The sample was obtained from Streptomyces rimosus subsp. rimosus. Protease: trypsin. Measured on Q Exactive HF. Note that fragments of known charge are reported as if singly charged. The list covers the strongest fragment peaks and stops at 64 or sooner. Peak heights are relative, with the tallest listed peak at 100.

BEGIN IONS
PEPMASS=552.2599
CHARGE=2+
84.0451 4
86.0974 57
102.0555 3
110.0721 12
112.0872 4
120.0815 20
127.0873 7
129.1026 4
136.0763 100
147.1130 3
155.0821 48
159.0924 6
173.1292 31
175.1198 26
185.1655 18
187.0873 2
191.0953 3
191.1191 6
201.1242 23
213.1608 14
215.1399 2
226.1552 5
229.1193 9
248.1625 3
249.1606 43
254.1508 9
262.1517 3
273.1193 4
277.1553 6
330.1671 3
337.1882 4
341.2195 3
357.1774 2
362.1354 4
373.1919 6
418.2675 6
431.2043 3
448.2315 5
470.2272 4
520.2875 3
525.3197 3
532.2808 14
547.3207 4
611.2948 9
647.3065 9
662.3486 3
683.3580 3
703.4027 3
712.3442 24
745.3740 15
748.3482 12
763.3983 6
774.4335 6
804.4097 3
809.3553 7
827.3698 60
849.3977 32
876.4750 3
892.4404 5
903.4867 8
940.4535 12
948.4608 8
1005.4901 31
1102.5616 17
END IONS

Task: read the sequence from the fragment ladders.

The neutral mass is 1102.505 Da for the 2+ precursor at m/z 552.2599.

y series, read from the C-terminus, beginning at water plus a proton (19.018):
y1 175.1198: +156.1020 = R
y2 262.1517: +87.0319 = S
y3 448.2315: +186.0798 = W
y4 611.2948: +163.0633 = Y
y5 712.3442: +101.0494 = T
y6 827.3698: +115.0256 = D
y7 940.4535: +113.0837 = L/I
From the end of the y ladder to the whole peptide (MH+): 163.06 = Y

The peptide that matches is YLDTYWSR, with a calculated mass of 1102.508 Da. These steps cannot tell L from I.

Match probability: 99%
Interpreted peaks: imm. L/I at 86.0974, imm. R-NH3 at 112.0872, imm. Y at 136.0763, imm. W at 159.0924, y1 at 175.1198, int LD-CO at 201.1242, int LD at 229.1193, a2 at 249.1606, y2 at 262.1517, b2 at 277.1553, int LDT at 330.1671, y3-NH3 at 431.2043, y3 at 448.2315, y4 at 611.2948, y5 at 712.3442, y6-H2O at 809.3553, y6 at 827.3698, y7 at 940.4535